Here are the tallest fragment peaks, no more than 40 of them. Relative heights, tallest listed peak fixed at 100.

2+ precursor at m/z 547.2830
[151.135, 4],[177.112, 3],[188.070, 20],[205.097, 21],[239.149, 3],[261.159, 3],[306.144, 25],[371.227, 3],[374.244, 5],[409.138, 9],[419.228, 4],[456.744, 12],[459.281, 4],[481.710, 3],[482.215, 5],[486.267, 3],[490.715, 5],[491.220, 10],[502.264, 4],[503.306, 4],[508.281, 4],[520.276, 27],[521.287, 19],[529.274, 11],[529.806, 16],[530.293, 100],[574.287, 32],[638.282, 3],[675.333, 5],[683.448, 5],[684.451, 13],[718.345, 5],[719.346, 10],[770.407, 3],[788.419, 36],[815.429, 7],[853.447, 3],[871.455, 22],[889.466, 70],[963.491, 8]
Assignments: 205.097 -> y1; 306.144 -> y2; 419.228 -> y3; 502.264 -> y4-H2O; 520.276 -> y4; 574.287 -> b5; 675.333 -> b6; 770.407 -> b7-H2O; 788.419 -> b7; 815.429 -> y7-H2O; 871.455 -> b8-H2O; 889.466 -> b8
Likeliest peptide: YPAEITLTW
Posterior probability: 98%
Close rivals: none
Mods: none
Precursor error: +2.1 ppm
Share of listed intensity explained: 47%
Cleavages seen: 4 of 8
Precursor neutral mass: 1092.551 Da
Residues whose order the peaks leave open: Y1-I5

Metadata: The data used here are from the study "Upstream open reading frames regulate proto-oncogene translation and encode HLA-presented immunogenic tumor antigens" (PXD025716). Sample origin: Homo sapiens. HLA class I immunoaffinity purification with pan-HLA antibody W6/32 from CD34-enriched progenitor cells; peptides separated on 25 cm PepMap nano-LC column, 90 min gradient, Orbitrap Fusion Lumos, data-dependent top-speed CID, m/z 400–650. The analysis was done without digesting the sample with a protease. Method used for fragmentation: CID.